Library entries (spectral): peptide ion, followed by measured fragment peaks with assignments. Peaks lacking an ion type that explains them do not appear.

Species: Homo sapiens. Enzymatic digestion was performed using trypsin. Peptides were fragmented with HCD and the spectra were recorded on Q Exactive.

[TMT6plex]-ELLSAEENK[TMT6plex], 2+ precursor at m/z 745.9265
199.181 4 int. LL-CO
227.176 3 int. LL
230.170 100 tag ion
331.218 14 a1+
359.213 45 b1+
376.276 21 y1+
444.302 13 a2+
472.297 38 b2+
490.317 10 y2+
557.385 5 a3+
585.381 17 b3+
619.360 11 y3+
654.405 4 b4-H2O+
672.414 16 b4+
736.923 4 precursor-H2O++
743.449 9 b5+
748.402 5 y4+
819.441 12 y5+
844.493 4 a6+
872.493 6 b6+
906.469 24 y6+
1001.538 11 b7+
1019.557 16 y7+
1115.571 4 b8+
1132.642 16 y8+
Reliability: almost certain

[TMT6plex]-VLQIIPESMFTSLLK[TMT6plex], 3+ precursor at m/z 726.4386
120.081 15 imm(F)
191.085 2 int. SM-CO
199.108 8 int. PE-CO
219.080 4 int. SM
221.128 2 int. FT-CO
227.103 21 int. PE
230.170 23 tag ion
231.113 2 int. FT-H2O
249.123 3 int. FT
296.124 33 int. PES-H2O
301.244 5 a1+
314.135 26 int. PES
329.239 16 b1+
376.276 61 y1+
442.323 20 b2+
445.174 3 int. PESM
489.360 71 y2+
542.386 9 a3+
570.382 74 b3+
592.244 2 int. PESMF
602.444 16 y3+
655.471 11 a4+
683.466 82 b4+
689.476 24 y4+
768.556 5 a5+
790.524 20 y5+
796.550 100 b5+
919.583 2 y6-H2O+
937.592 8 y6+
1022.648 7 b7+
1091.665 7 b8-H2O+
1109.678 8 b8+
1155.662 2 y8+
1222.710 2 b9-H2O+
1240.711 3 b9+
1381.757 3 y10+
1382.764 3 y10+ isotope
Reliability: almost certain

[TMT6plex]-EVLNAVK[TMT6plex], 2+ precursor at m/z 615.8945
230.170 100 tag ion
331.218 21 a1+
359.213 58 b1+
376.276 64 y1+
430.286 19 a2+
458.281 41 b2+
475.342 18 y2+
543.372 4 a3+
546.382 19 y3+
571.366 23 b3+
607.382 10 precursor-NH3++
657.417 3 a4+
660.426 32 y4+
685.409 40 b4+
728.451 7 a5+
756.446 25 b5+
773.508 21 y5+
855.511 16 b6+
872.577 15 y6+
Reliability: almost certain

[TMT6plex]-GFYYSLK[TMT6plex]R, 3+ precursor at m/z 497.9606
120.081 30 imm(F)
136.076 87 imm(Y)
158.092 10 y1-NH3+
175.119 59 y1+
230.170 100 tag ion
259.196 3 a1+
287.191 18 b1+
406.264 23 a2+
434.260 64 b2+
471.349 6 int. LK[TMT6plex]
515.350 21 y2-NH3+
529.813 6 y6++
530.315 8 y6++ isotope
558.382 8 int. SLK[TMT6plex]
569.328 24 a3+
597.323 70 b3+
603.347 6 y7++
628.435 6 y3-NH3+
659.379 7 b7++
659.878 9 b7++ isotope
715.466 19 y4-NH3+
732.391 11 a4+
732.495 7 y4+
760.386 22 b4+
829.409 9 b5-H2O+
847.420 21 b5+
878.531 9 y5-NH3+
895.560 6 y5+
932.506 5 a6+
960.507 6 b6+
Reliability: almost certain

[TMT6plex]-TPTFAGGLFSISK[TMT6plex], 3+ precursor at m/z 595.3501
120.081 67 imm(F)
173.128 7 int. SI-CO
201.124 3 int. SI
207.113 5 int. FS-CO
230.170 39 tag ion
235.107 5 int. FS
303.223 5 a1+
331.218 22 b1+
376.276 57 y1+
463.308 100 y2+
511.309 8 b3-H2O+
529.318 15 b3+
576.392 25 y3+
645.413 3 y4-H2O+
648.393 4 a4+
658.373 3 b4-H2O+
663.424 36 y4+
676.387 24 b4+
747.425 13 b5+
792.482 3 y5-H2O+
804.446 12 b6+
810.491 13 y5+
833.472 8 a7+
861.467 78 b7+
946.557 10 a8+
974.551 17 b8+
1190.646 4 b10-H2O+
Reliability: almost certain